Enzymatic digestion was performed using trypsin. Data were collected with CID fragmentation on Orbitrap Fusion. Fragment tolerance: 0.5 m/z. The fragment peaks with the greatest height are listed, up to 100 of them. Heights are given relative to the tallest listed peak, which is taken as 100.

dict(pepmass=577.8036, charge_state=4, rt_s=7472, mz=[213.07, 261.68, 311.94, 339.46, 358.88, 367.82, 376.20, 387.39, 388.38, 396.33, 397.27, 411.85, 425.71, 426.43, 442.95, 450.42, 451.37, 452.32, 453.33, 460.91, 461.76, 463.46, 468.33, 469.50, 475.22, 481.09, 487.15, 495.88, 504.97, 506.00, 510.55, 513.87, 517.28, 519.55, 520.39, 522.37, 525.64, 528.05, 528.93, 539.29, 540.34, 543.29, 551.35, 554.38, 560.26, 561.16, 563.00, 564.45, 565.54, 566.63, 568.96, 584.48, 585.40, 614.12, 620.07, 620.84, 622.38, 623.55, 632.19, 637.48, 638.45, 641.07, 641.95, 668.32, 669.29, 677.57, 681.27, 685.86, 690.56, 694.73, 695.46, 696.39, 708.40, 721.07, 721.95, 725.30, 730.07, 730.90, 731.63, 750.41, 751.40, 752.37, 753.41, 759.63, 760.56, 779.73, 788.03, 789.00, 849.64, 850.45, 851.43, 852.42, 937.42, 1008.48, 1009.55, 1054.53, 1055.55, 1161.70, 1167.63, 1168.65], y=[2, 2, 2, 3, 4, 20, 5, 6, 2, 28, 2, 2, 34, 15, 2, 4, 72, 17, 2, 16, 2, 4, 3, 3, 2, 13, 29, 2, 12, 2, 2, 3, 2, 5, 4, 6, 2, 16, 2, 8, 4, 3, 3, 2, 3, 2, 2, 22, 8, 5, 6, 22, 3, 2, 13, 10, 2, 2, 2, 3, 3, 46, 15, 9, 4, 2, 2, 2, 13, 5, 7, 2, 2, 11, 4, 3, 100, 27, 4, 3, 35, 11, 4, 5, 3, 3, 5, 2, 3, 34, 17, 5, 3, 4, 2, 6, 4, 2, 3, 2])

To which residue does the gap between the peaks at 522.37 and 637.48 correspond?
The observed gap, 115.11, agrees with the residue mass of aspartate (D), 115.03.

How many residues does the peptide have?
Length: 16 residues.

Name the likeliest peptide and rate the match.
(tmtpro)-MDAEVPDVNIEGPDAK(tmtpro)
How sure: 99%
Other possibilities: nothing close

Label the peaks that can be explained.
y4++ at 367.82 | y5++ at 396.33 | b5++ at 425.71 | y1 at 451.37 | y1 iso1 at 452.32 | y6++ at 460.91 | y2 at 522.37 | b2 at 551.35 | y3 at 637.48 | y11-H2O++ at 721.07 | y11++ at 730.07 | b4 at 751.40 | b4 iso1 at 752.37 | b5 at 850.45 | b5 iso1 at 851.43 | b8 at 1161.70